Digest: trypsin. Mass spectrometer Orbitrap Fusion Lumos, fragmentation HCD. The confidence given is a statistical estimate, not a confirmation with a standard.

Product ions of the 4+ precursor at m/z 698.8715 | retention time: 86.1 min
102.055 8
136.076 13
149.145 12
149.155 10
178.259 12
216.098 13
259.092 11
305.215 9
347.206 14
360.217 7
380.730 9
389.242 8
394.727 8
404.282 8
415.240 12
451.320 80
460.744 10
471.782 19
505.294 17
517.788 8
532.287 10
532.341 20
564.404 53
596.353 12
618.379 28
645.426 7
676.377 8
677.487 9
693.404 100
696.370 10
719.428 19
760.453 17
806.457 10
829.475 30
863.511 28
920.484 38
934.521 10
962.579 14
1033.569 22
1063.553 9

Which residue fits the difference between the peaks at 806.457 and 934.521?
The distance between the peaks is 128.064, which fits the residue mass of glutamine (Q), 128.059.

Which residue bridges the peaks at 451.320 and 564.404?
Gap: 113.084 | Match: leucine or isoleucine (L/I) | Residue mass: 113.084

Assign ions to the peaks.
102.06: E immonium, 136.08: Y immonium, 305.22: whole tag, 451.32: y1, 505.29: b2, 564.40: y2, 618.38: b3, 677.49: y3, 719.43: b4, 806.46: b5, 934.52: b6, 1063.55: b7

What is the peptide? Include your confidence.
[TMTpro]-AEITSQESQISSYEEELLK[TMTpro] (confident)
Probably mixed in: [TMTpro]-VQLDC[Carbamidomethyl]IVVGIPPPQVR, charge 3, m/z 698.74; its peaks: 532.34: b2, 596.35: y5, 645.43: b3, 693.40: y6, 760.45: b4, 863.51: y8, 920.48: b5, 962.58: y9, 1033.57: b6